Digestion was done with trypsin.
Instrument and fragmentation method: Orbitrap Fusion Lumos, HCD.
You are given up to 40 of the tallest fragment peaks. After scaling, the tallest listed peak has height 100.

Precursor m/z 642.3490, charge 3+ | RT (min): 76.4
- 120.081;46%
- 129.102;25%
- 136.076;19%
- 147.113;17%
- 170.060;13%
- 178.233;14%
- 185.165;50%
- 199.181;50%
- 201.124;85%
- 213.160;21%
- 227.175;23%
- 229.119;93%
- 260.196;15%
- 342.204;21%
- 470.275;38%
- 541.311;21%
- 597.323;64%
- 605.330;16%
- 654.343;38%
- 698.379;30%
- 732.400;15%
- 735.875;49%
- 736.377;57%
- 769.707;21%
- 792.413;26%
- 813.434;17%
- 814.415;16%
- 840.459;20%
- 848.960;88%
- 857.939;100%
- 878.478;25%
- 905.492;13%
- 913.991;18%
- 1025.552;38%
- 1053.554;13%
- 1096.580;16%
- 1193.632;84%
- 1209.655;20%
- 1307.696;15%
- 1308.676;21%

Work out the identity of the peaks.
y1 at 147.113, y8 at 878.478, y9 at 1025.552, y10 at 1096.580, y11 at 1193.632, y11++ at 597.323, y12 at 1307.696, y12++ at 654.343, y13++ at 735.875, y14++ at 792.413, y15++ at 848.960, b2 at 229.119, b3 at 342.204, b6 at 732.400, y1-H2O at 129.102, y15-NH3++ at 840.459, a2 at 201.124, internal-LL-CO at 199.181, internal-LL at 227.175, immonium F at 120.081, immonium Y at 136.076, y13++ 13C at 736.377

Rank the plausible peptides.
#1 VELLYNPAFC(+57.02)SLATAKK: 0.99